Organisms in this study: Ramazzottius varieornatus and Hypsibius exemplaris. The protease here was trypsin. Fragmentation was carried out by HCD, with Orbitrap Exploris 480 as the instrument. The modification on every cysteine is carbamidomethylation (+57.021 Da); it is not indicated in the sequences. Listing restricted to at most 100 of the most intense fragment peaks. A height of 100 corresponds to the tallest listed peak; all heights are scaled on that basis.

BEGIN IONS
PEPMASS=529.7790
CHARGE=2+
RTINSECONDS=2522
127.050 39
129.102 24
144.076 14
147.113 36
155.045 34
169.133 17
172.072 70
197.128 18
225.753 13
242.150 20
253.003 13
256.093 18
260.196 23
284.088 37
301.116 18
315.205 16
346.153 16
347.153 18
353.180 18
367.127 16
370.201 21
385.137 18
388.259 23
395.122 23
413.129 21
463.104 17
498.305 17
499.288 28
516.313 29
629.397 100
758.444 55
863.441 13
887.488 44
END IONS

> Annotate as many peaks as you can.
mz,ion
147.11,y1+ +K
260.20,y2+ +L
388.26,y3+ +Q
516.31,y4+ +Q
629.40,y5+ +L
315.21,y5++
758.44,y6+ +E
887.49,y7+ +E
172.07,b2+ +GN
301.12,b3+ +E
129.10,y1-H2O+
498.31,y4-H2O+
499.29,y4-NH3+
155.05,b2-NH3+
284.09,b3-NH3+
413.13,b4-NH3+
144.08,a2+
242.15,int(LQ)

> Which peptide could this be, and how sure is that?
GNEELQQLK (firm)